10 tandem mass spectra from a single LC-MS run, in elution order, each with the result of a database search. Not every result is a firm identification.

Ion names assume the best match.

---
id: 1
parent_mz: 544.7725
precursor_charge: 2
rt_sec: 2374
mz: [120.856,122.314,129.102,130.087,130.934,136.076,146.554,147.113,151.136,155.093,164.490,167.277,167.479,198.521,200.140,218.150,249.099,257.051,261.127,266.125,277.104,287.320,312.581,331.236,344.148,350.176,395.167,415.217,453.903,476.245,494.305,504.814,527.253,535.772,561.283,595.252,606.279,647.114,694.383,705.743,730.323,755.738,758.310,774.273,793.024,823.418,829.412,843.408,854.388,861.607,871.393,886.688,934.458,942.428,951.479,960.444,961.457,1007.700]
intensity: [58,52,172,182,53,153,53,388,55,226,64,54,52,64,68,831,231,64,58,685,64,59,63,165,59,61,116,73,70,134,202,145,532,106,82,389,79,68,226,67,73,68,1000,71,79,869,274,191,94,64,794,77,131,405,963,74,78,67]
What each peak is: y1 +K = 147.113 | y2 +A = 218.150 | y3 +L = 331.236 | y4 +Y = 494.305 | y6 +AE = 694.383 | y7 +E = 823.418 | y8 +Q = 951.479 | y8++ = 476.245 | b2 +HQ = 266.125 | b3 +E = 395.167 | b5 +AE = 595.252 | b6 +Y = 758.310 | b7 +L = 871.393 | b8 +A = 942.428 | y1-H2O = 129.102 | y1-NH3 = 130.087 | y2-H2O = 200.140 | y8-NH3 = 934.458 | b2-NH3 = 249.099 | precursor-H2O++ = 535.772 | immonium Y = 136.076
Top hit: HQEAEYLAK
Conf.: 99%
Mass error: +0.6 ppm
Organism: Saccharomyces cerevisiae

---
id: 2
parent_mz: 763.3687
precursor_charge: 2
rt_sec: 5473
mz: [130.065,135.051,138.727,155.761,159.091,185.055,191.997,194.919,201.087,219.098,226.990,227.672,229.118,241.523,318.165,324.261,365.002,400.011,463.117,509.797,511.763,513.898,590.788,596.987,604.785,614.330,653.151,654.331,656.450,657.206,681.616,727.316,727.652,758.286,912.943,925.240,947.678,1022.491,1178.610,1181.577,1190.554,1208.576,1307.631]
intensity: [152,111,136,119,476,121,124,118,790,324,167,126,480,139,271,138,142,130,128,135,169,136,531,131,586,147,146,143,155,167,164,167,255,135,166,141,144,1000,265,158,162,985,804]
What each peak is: y2 +EA = 219.098 | y3 +V = 318.165 | b9 = 1022.491 | b10 +W = 1208.576 | b10++ = 604.785 | b11 +V = 1307.631 | b11++ = 654.331 | y2-H2O = 201.087 | b10-H2O = 1190.554 | VE internal = 229.118 | immonium W = 159.091
Top hit: IVK[Succinyl]HSNGDAWVEA
Conf.: 40%
Close rivals: something else (60%)

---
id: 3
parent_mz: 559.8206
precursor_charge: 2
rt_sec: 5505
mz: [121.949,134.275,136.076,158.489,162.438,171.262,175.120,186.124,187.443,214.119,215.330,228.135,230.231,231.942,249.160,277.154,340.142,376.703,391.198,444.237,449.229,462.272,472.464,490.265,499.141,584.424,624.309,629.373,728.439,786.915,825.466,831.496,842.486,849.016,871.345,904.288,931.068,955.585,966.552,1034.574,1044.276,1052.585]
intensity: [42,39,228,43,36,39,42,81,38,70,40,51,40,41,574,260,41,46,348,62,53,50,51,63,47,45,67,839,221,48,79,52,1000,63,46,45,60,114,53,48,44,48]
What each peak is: y1 +R = 175.120 | y6 = 629.373 | y7 +V = 728.439 | y8 +N = 842.486 | b2 +YL = 277.154 | b3 +N = 391.198 | b4 +V = 490.265 | y8-NH3 = 825.466 | a2 = 249.160 | a4 = 462.272 | NV-CO internal = 186.124 | NV internal = 214.119 | LN internal = 228.135 | immonium Y = 136.076
Top hit: YLNVAAQAIR
Conf.: 99%
Mass error: +2.0 ppm
Organism: Saccharomyces cerevisiae

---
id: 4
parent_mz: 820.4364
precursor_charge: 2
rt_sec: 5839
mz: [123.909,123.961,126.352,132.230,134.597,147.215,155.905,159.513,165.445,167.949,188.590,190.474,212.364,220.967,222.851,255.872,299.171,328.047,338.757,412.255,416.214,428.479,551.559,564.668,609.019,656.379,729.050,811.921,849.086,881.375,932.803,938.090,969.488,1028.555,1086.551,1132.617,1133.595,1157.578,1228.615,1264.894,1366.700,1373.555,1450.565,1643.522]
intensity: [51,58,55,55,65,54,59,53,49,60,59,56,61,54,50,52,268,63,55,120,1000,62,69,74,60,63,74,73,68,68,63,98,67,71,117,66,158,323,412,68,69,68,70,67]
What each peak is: y4 = 416.214 | y9 = 1086.551 | y10 +A = 1157.578 | y11 +A = 1228.615 | b3 +ALN = 299.171 | b4 +I = 412.255 | precursor-NH3++ = 811.921
Top hit: ALNIAANK[Succinyl]NTIPGDK
Conf.: 40%
Close rivals: something else (60%)

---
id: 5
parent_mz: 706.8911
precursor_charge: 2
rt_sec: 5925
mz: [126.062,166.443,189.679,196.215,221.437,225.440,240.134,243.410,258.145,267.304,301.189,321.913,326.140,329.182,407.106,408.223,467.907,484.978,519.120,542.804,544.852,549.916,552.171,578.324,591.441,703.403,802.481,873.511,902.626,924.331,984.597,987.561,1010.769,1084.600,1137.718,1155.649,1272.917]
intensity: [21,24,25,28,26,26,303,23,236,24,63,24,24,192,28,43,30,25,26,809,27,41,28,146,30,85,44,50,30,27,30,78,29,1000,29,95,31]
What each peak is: y6 = 703.403 | y7 +V = 802.481 | y8 +A = 873.511 | y10 +GG = 987.561 | y11 +P = 1084.600 | y11++ = 542.804 | y12 +A = 1155.649 | y12++ = 578.324 | b3 +GSL = 258.145 | b4 +A = 329.182 | b3-H2O = 240.134 | b5-H2O = 408.223 | a4 = 301.189
Top hit: GSLAPGGAVGKITGK[Succinyl]
Conf.: 25%
Close rivals: GSLAPGGAVGK[Succinyl]ITGK (15%); something else (60%)

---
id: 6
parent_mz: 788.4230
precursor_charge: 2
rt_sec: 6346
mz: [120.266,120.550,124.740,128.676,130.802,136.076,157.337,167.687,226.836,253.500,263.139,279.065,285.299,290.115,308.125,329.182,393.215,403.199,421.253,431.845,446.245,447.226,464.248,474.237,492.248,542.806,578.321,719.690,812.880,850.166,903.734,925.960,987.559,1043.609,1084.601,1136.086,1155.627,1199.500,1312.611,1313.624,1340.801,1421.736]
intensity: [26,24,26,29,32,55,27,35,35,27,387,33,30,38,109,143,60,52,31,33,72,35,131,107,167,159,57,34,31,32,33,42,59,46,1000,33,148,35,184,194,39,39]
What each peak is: y10 = 987.559 | y11 +P = 1084.601 | y11++ = 542.806 | y12 +A = 1155.627 | y12++ = 578.321 | b3 +YGS = 308.125 | b5 +LA = 492.248 | b3-H2O = 290.115 | b4-H2O = 403.199 | b5-H2O = 474.237 | a5 = 464.248 | GSLA internal = 329.182 | immonium Y = 136.076
Top hit: YGSLAPGGAVGKITGK[Succinyl]
Conf.: 35%
Close rivals: something else (65%)

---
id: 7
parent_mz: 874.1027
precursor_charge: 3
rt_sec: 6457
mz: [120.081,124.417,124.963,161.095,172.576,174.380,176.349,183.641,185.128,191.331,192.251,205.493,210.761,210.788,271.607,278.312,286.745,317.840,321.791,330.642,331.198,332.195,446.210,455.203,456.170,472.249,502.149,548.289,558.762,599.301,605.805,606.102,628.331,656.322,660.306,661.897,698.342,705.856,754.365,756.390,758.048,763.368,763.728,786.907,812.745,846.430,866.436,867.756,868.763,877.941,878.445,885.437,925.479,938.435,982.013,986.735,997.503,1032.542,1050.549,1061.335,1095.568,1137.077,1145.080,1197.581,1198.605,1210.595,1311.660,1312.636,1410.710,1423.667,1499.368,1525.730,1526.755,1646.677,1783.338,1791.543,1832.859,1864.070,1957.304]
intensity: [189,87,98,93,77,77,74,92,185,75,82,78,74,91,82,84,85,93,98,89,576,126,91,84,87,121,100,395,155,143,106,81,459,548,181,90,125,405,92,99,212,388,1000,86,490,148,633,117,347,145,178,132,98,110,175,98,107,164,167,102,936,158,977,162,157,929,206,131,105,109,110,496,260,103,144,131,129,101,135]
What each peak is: y3 +PSK = 331.198 | y6 +PAE = 628.331 | y7 +Q = 756.390 | y8 +E = 885.437 | y10 +PL = 1095.568 | y10++ = 548.289 | y11 +D = 1210.595 | y11++ = 605.805 | y16++ = 877.941 | b3 +SK[Succinyl]R = 472.249 | b5 +PE = 698.342 | b7 +PA = 866.436 | b10 +PSF = 1197.581 | b10++ = 599.301 | b11++ +N = 656.322 | b12 +V = 1410.710 | b12++ = 705.856 | b13 +D = 1525.730 | b13++ = 763.368 | b13-H2O++ = 754.365 | immonium F = 120.081 | y16++ M+1 = 878.445
Top hit: SK[Succinyl]RPEPAPSFNVDPLEQPAEPSK
Conf.: 90%
Mass error: +1.8 ppm
Organism: Saccharomyces cerevisiae

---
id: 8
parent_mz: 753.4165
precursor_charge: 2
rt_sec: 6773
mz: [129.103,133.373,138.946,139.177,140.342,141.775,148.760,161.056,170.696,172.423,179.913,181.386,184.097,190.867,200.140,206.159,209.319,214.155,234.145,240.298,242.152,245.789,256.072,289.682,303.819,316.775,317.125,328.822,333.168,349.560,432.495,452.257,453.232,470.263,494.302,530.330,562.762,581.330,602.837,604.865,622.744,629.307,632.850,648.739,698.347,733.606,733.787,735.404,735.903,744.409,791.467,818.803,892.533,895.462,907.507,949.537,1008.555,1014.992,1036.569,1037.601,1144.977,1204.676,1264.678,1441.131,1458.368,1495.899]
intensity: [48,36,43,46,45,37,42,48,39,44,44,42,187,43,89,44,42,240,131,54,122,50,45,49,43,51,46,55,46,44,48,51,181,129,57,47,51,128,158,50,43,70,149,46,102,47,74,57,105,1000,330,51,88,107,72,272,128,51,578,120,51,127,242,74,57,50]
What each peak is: y2 +SK = 234.145 | y4 +FI = 494.302 | y5 +S = 581.330 | y7 +PI = 791.467 | y9 +GT = 949.537 | y10 +S = 1036.569 | y11 +K[Succinyl] = 1264.678 | y11++ = 632.850 | b2 +QL = 242.152 | b3 +K[Succinyl] = 470.263 | y1-H2O = 129.103 | b3-NH3 = 453.232 | a2 = 214.155 | precursor-H2O++ = 744.409
Top hit: QLK[Succinyl]SGTPISFISK
Conf.: 90%
Mass error: +3.1 ppm
Organism: Saccharomyces cerevisiae

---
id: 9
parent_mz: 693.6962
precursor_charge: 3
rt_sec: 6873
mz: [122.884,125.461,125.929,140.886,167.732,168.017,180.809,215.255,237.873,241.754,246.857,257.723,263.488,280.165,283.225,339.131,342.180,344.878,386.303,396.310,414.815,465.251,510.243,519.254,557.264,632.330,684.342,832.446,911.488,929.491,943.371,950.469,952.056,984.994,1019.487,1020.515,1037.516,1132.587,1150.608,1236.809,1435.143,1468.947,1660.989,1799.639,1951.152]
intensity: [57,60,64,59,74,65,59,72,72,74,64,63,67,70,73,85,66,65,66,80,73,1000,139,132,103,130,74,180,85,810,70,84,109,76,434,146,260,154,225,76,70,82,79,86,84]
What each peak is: y6 = 632.330 | y8 +SL = 832.446 | y9 +P = 929.491 | y9++ = 465.251 | b3 +NNI = 342.180 | b9 = 950.469 | b10 +S = 1037.516 | b10++ = 519.254 | b11 +I = 1150.608 | y9-H2O = 911.488 | b10-H2O = 1019.487 | b10-H2O++ = 510.243 | b11-H2O = 1132.587
Top hit: NNIIHSGDVSIPSLAEVEGK
Conf.: 90%
Mass error: +1.1 ppm
Organism: Saccharomyces cerevisiae

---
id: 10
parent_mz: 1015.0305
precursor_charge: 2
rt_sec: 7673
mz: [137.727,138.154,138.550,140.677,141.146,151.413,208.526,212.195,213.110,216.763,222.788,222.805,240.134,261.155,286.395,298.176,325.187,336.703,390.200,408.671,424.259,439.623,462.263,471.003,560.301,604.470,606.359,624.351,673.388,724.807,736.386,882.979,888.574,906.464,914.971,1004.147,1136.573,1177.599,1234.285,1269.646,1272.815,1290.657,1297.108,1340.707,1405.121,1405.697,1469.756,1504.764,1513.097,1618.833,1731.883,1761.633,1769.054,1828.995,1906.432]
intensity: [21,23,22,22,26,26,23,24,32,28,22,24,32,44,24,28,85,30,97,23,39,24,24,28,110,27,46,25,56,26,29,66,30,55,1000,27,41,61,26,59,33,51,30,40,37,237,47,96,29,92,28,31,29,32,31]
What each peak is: y2 +KN = 261.155 | y3 +E = 390.200 | y5 +AV = 560.301 | y6 +I = 673.388 | y10 = 1177.599 | y11 +L = 1290.657 | y12 +D = 1405.697 | y13 +V = 1504.764 | y15 +LN = 1731.883 | y16++ +P = 914.971 | b3 +SLP = 298.176 | b13 = 1469.756 | y16-NH3++ = 906.464 | b6-H2O = 606.359 | PLN internal = 325.187 | PLNV internal = 424.259
Top hit: SLPLNVDLEM[Oxidation]EVIAVEKN
Conf.: 99%
Mass error: +0.8 ppm
Organism: Saccharomyces cerevisiae

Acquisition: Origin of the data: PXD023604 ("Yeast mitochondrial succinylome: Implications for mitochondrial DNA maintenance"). Organism(s): Saccharomyces cerevisiae. Mitoplast proteins acetone-precipitated, reduced, alkylated, trypsin-digested, oxidised with H2O2, C18 SPE; 5% kept for protein background, 95% enriched with anti-succinyllysine antibody resin; LC-MS/MS on LTQ Orbitrap Elite. Sample details: material: mitochondria (mitoplasts); genotype: wild type; extract: anti-succinyllysine enrichment. The protease used was trypsin. Peptides were fragmented with HCD and the spectra were recorded on LTQ Orbitrap Elite.